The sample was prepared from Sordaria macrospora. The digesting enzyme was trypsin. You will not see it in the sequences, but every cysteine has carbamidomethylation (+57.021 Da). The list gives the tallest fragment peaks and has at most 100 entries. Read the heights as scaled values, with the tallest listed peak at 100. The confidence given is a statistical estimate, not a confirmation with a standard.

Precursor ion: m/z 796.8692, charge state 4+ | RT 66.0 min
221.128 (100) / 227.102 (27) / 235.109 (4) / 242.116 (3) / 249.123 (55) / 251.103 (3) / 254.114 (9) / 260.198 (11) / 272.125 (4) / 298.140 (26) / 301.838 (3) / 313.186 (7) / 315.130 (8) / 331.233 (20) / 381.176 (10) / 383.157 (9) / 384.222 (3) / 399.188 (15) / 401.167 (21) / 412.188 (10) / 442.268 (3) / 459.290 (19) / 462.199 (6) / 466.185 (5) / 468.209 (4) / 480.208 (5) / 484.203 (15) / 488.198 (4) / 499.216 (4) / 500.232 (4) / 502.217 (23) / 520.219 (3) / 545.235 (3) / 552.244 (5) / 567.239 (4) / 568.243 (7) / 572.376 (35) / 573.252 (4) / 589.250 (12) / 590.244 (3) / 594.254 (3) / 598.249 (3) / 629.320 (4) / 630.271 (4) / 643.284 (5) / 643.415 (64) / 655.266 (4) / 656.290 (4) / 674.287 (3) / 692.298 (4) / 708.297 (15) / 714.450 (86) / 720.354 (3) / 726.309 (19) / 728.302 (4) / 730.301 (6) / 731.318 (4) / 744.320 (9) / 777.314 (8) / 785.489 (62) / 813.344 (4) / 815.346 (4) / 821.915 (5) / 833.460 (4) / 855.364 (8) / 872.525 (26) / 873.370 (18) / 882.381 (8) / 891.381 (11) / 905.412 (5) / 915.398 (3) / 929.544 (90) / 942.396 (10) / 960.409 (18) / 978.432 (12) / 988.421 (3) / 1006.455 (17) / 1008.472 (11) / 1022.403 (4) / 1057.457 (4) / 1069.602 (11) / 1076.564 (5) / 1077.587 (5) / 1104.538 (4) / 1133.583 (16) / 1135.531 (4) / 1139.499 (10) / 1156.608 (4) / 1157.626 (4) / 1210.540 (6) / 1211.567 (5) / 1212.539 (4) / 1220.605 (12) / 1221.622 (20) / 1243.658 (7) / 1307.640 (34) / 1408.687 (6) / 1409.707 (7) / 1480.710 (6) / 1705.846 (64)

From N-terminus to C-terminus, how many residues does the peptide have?
Residues: 32.

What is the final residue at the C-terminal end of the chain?
It is lysine (K).

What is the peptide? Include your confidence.
TFYSSSAFSPSSETPEATSSGM(+15.99)GSAAALQALK
Certainty: 0.99

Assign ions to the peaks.
a(2) 221.128
internal PE 227.102
internal FS 235.109
b(2) 249.123
internal YS 251.103
internal SPS-H2O 254.114
y(2) 260.198
internal SPS 272.125
internal PEA 298.140
internal ALQ 313.186
y(3) 331.233
internal AALQ 384.222
internal TPEA 399.188
internal PSSE 401.167
b(3) 412.188
y(4)-NH3 442.268
y(4) 459.290
b(4) 499.216
internal PSSET 502.217
b(5)-H2O 568.243
y(5) 572.376
internal PEATSS 573.252
y(6) 643.415
b(6)-H2O 655.266
y(7) 714.450
b(7)-H2O 726.309
b(7) 744.320
y(8) 785.489
y(9) 872.525
b(8)-H2O 873.370
b(8) 891.381
y(10) 929.544
b(9)-H2O 960.409
b(9) 978.432
b(10)-H2O 1057.457
y(12)-CH4SO 1069.602
y(11) 1076.564
y(12) 1133.583
y(14)-CH4SO 1243.658
y(14) 1307.640
y(15) 1408.687
y(18) 1705.846